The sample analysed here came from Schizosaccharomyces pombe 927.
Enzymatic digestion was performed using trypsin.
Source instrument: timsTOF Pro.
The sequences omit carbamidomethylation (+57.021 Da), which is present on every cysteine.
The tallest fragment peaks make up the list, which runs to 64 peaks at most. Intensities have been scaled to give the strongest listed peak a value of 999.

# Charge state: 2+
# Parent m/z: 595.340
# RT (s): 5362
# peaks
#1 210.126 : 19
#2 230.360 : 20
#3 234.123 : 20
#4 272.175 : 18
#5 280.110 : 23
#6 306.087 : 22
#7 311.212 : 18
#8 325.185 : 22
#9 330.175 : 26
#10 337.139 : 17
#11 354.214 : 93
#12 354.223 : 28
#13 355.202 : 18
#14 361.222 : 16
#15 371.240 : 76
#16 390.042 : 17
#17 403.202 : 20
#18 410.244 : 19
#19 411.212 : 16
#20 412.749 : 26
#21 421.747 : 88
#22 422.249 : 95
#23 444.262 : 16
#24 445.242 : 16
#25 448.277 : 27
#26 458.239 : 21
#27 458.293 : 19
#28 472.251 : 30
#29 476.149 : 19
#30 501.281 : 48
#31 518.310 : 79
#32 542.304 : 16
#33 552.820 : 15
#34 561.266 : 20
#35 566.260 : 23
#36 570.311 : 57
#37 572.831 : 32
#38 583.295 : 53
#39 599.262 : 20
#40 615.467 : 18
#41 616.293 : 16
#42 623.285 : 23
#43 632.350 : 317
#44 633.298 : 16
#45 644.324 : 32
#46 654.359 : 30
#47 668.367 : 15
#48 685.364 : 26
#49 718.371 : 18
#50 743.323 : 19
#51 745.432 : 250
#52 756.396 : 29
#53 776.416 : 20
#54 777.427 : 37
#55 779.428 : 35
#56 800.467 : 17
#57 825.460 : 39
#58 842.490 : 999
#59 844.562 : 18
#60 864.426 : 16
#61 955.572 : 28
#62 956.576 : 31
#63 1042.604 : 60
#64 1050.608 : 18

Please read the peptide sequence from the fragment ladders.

The precursor has m/z 595.340 and charge 2+, which gives a neutral mass of 1188.665 Da.

y series, C-terminal residue first, counted from water plus a proton (19.018):
y? 371.240: +352.222 = an unassigned stretch
y? 518.310: +147.070 = F
y? 632.350: +114.040 = N
y? 745.432: +113.082 = L/I
y? 842.490: +97.058 = P
y? 955.572: +113.082 = L/I
y? 1042.604: +87.032 = S
Remaining mass between the last y ion and MH+: 147.07 = F

These steps get as far as FSLPLNF<gap 352.222>, leaving the gaps open. L = Leu or Ile.

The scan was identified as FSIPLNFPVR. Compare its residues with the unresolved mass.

- PVR: calculated 352.222, observed 352.222
Peptide mass: 1188.666 Da (calculated).

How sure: 99%
Identified fragments:
ion	m/z
y7	842.490
y5	632.350
y6	745.432
y7(2+)+i	422.249
y3-NH3	354.214
y7(2+)	421.747
y4	518.310
y3	371.240
y9	1042.604
y4-NH3	501.281
y7-NH3	825.460
y8+i	956.576
b6-H2O	654.359
y8	955.572
int(PLN)	325.185
int(NFPV)	458.239
b4	445.242